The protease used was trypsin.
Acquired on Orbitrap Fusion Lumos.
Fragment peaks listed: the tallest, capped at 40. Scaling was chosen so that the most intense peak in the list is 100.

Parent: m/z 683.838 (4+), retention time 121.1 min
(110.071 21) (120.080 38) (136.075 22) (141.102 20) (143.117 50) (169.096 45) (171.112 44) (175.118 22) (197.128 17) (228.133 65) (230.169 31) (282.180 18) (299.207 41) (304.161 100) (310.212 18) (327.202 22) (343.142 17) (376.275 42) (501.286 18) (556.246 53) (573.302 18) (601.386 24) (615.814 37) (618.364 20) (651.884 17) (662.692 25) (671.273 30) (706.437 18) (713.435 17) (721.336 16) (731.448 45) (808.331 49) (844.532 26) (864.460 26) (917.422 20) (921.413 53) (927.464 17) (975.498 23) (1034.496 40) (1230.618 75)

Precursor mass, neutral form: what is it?
(m/z − 1.00728) × 4 = 2731.323 Da.

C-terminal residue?
Arginine (R).

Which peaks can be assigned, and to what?
175.118,y1
304.161,y2
556.246,y4
671.273,y5
808.331,y6
921.413,y7
1034.496,y8
1230.618,y10
615.814,y10^2+
917.422,y15^2+
171.112,b2
228.133,b3
327.202,b4
143.117,a2
299.207,a4
141.102,int(PA-CO)
169.096,int(PA)
197.128,int(VP)
282.180,int(PAL)
310.212,int(PVL)
343.142,int(PMN)
573.302,int(PALGFS)
110.071,imm H
120.080,imm F

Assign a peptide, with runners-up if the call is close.
AVGVPALGFSPMNC[Carbamidomethyl]TPVLLHDHDER - very strong, 99%

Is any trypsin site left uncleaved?
None.

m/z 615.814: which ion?
The peak at m/z 615.814 is the ion y10^2+, which here means the last 10 residues (PVLLHDHDER), charge 2+.